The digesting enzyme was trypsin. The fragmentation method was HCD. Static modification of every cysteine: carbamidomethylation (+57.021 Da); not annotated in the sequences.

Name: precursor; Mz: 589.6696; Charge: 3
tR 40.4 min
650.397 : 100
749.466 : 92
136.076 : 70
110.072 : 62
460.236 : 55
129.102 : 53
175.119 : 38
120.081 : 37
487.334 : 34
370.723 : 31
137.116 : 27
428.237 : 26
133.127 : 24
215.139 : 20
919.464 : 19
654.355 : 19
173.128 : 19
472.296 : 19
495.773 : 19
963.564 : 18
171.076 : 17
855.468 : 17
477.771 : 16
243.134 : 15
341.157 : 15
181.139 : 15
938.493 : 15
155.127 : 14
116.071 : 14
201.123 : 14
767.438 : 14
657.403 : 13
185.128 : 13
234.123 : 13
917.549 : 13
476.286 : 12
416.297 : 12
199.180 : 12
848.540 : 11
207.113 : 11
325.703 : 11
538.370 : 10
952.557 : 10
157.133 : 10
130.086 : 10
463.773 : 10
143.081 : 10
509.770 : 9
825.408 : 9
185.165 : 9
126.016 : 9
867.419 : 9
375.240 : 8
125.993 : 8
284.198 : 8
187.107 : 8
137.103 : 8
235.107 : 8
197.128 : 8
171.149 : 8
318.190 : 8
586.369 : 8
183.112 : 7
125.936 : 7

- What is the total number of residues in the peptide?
  It contains 15 residues.

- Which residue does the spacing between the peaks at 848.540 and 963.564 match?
  Between the peaks lies a gap of 115.024, matching aspartate (D), for which the residue mass is 115.027.

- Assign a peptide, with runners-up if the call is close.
  RKTVTAM(+15.99)DVVYALKR
Posterior probability: 0.98
Lower-ranked matches: nothing close

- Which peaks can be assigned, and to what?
  136.076 (imm Y), 175.119 (y1), 325.703 (y5++), 375.240 (y6++), 416.297 (y3), 460.236 (b8++), 476.286 (YALK internal), 487.334 (y4), 509.770 (b9++), 586.369 (b5), 650.397 (y5), 657.403 (b6), 749.466 (y6), 848.540 (y7), 855.468 (b8-CH4SO), 919.464 (b8), 963.564 (y8)